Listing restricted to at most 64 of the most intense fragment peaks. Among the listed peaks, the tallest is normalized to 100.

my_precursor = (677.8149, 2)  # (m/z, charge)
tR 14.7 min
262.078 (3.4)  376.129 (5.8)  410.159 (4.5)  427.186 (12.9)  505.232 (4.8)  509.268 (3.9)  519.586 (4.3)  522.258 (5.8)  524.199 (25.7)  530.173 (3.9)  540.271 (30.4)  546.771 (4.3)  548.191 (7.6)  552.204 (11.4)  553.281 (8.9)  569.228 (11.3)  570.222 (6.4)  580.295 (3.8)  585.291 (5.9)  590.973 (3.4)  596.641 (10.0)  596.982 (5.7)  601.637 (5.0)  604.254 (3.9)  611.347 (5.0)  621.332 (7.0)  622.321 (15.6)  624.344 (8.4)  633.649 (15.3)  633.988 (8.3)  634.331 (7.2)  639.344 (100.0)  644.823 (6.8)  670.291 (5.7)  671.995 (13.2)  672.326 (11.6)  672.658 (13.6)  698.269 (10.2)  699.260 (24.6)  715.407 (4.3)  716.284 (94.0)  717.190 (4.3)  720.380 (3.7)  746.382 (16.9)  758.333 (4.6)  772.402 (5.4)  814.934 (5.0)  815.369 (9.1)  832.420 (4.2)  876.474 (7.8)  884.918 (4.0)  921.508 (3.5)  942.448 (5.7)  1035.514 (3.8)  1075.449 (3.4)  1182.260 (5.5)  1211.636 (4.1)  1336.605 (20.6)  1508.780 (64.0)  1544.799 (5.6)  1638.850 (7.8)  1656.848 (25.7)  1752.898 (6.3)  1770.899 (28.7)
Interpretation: (+42.01)-QQQIVPANNGDE, 0.35
Neutral mass: 1353.615 Da
Marked peaks: y5+ (548.191), y7+ (716.284), y8+ (815.369), b3+ (427.186), b4+ (540.271), b5+ (639.344), b9+ (1035.514), y5-H2O+ (530.173), y7-H2O+ (698.269), y7-NH3+ (699.260), b3-NH3+ (410.159), b4-H2O+ (522.258), b5-H2O+ (621.332), b5-NH3+ (622.321), a5+ (611.347), internal-PANNGD (569.228)

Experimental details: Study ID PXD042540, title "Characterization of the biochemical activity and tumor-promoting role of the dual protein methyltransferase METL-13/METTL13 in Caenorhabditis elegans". This sample is of Caenorhabditis elegans origin. Proteins were digested with Glu-C.